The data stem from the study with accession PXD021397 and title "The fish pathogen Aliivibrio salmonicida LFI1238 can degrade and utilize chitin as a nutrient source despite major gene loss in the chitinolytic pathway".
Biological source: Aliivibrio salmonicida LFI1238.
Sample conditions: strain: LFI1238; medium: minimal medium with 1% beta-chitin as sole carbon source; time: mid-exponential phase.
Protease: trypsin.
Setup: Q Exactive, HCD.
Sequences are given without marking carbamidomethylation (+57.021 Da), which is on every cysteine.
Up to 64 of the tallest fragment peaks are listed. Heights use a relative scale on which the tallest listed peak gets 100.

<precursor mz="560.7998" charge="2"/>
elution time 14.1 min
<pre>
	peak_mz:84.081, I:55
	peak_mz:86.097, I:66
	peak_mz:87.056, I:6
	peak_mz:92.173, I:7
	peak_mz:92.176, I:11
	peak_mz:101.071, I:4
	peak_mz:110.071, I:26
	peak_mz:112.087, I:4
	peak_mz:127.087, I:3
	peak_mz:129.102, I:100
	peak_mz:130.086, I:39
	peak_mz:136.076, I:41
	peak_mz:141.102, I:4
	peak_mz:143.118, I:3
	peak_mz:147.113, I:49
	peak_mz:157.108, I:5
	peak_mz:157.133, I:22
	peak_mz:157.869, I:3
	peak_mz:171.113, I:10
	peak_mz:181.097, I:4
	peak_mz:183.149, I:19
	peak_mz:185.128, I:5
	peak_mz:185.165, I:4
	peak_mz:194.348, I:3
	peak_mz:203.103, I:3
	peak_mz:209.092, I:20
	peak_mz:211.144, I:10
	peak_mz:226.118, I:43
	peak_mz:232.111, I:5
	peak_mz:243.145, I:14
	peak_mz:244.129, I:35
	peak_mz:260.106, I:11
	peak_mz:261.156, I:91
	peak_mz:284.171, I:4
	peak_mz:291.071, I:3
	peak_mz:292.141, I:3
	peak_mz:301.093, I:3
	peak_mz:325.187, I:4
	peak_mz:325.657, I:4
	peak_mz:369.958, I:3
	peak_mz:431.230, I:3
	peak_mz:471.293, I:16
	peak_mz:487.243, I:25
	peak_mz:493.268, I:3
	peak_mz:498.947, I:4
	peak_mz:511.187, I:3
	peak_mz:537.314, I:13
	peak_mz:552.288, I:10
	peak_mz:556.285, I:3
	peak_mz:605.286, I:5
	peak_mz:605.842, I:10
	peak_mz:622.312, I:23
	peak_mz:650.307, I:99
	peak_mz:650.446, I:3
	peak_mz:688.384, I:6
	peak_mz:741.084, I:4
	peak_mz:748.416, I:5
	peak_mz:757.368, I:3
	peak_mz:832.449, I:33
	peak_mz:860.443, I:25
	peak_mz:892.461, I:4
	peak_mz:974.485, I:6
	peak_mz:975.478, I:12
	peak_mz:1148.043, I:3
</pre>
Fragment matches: 129.102 -> y(1)-H2O+; 650.307 -> b(5)+; 261.156 -> y(2)+; 86.097 -> immonium L/I; 84.081 -> immonium K-NH3; 147.113 -> y(1)+; 136.076 -> immonium Y; 130.086 -> y(1)-NH3+; 244.129 -> b(4)++; 832.449 -> a(7)+; 860.443 -> b(7)+; 487.243 -> b(4)+; 622.312 -> a(5)+; 183.149 -> int PI-CO; 471.293 -> y(4)+; 243.145 -> y(2)-H2O+; 260.106 -> int QM; 552.288 -> prec-NH3++; 211.144 -> int PI; 87.056 -> immonium N; 974.485 -> b(8)+; 232.111 -> int QM-CO; 325.657 -> b(5)++; 325.187 -> int PIN; 112.087 -> immonium R-NH3; 101.071 -> immonium Q
Best candidate: RQMAYPINK, 98%
Modifications: none; Calculated monoisotopic mass: 1119.5859 Da; Share of listed intensity explained: 74%; Cleavages seen: 4 of 8; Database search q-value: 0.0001; Neutral mass: 1119.585 Da